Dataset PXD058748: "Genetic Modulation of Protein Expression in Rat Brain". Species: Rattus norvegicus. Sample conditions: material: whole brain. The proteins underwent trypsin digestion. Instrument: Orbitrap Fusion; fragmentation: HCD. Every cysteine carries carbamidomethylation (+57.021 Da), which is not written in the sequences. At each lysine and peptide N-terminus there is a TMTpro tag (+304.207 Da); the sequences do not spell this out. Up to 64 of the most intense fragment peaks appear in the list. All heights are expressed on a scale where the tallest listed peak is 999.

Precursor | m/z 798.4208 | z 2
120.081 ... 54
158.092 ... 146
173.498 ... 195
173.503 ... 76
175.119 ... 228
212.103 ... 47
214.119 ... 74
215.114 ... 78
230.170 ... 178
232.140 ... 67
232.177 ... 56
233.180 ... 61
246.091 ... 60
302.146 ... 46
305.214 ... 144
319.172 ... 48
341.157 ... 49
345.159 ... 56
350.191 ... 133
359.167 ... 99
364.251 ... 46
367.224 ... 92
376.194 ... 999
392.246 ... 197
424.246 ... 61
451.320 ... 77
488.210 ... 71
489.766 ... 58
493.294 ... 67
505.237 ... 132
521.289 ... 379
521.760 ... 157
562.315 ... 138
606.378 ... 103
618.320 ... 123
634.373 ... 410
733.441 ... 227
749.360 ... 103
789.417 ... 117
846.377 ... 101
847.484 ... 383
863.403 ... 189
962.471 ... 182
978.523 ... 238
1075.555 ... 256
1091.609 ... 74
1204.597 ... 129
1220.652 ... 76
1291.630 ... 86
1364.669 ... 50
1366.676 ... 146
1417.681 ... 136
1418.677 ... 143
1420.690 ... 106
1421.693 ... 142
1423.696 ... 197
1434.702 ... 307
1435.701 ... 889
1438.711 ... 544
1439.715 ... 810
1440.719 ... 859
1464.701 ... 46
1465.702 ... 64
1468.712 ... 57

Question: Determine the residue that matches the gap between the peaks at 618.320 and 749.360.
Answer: Observed difference: 131.040. Matching residue: methionine (M). Residue mass: 131.040.

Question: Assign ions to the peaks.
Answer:
| m/z | ion |
|---|---|
| 175.119 | y_1 +R |
| 232.140 | y_2 +G |
| 319.172 | y_3 +S |
| 376.194 | y_4 +G |
| 505.237 | y_5 +E |
| 618.320 | y_6 +L |
| 749.360 | y_7 +M |
| 863.403 | y_8 +N |
| 962.471 | y_9 +V |
| 1075.555 | y_10 +I |
| 1204.597 | y_11 +E |
| 392.246 | b_1 +S |
| 521.289 | b_2 +E |
| 634.373 | b_3 +I |
| 733.441 | b_4 +V |
| 847.484 | b_5 +N |
| 978.523 | b_6 +M |
| 1091.609 | b_7 +L |
| 1220.652 | b_8 +E |
| 158.092 | y_1-NH3 |
| 215.114 | y_2-NH3 |
| 302.146 | y_3-NH3 |
| 359.167 | y_4-NH3 |
| 488.210 | y_5-NH3 |
| 846.377 | y_8-NH3 |
| 364.251 | a_1 |
| 493.294 | a_2 |
| 606.378 | a_3 |
| 789.417 | precursor-H2O^2+ |
| 214.119 | VN internal |
| 246.091 | NM internal |
| 345.159 | VNM internal |
| 305.214 | tag ion |

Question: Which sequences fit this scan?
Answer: SEIVNMLEGSGR, 0.99

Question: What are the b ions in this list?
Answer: b1, b2, b3, b4, b5, b6, b7 and b8.

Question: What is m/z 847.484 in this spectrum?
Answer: That's b_5 at m/z 847.484, in other words the first 5 residues (SEIVN), charge 1+.

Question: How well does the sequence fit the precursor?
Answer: The calculated m/z is 798.4227, so the error is -2.4 ppm.

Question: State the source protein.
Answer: Ankyrin 1 (Ank1, A0A8I5ZJ94), residues 1518 to 1529.